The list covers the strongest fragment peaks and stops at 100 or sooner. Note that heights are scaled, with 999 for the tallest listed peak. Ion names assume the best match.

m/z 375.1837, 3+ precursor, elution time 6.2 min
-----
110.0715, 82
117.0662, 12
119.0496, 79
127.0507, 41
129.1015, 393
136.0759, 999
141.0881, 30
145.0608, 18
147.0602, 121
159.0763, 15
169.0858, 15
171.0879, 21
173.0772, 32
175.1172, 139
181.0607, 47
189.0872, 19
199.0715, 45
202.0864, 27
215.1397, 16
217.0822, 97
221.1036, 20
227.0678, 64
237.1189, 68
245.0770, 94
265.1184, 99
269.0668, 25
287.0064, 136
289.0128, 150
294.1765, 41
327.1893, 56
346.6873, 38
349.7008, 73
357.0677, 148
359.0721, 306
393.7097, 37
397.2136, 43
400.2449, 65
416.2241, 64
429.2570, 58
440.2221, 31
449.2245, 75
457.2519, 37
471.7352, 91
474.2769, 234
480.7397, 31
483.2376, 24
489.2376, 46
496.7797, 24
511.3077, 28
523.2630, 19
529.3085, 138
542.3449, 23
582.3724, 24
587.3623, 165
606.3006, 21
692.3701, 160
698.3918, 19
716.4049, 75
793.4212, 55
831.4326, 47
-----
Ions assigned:
- 136.0759: Imm-Y
- 175.1172: y1
- 265.1184: a2
- 349.7008: y5-H2O^2+
- 416.2241: y6^2+
- 457.2519: y3-NH3
- 471.7352: y7-H2O^2+
- 474.2769: y3
- 480.7397: y7^2+
- 587.3623: y4
- 698.3918: y5-H2O
- 716.4049: y5
- 831.4326: y6
Candidate: YEDEINK[Carbamidomethyl]R
Confidence: more likely than not, 75%
Also possible: none found

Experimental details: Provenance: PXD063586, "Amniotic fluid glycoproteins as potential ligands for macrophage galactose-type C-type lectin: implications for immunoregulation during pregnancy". Sample organism: Homo sapiens. Experimental condition: material: amniotic fluid. Digestion of the proteins employed trypsin. Note that the instrument was Orbitrap Exploris 480.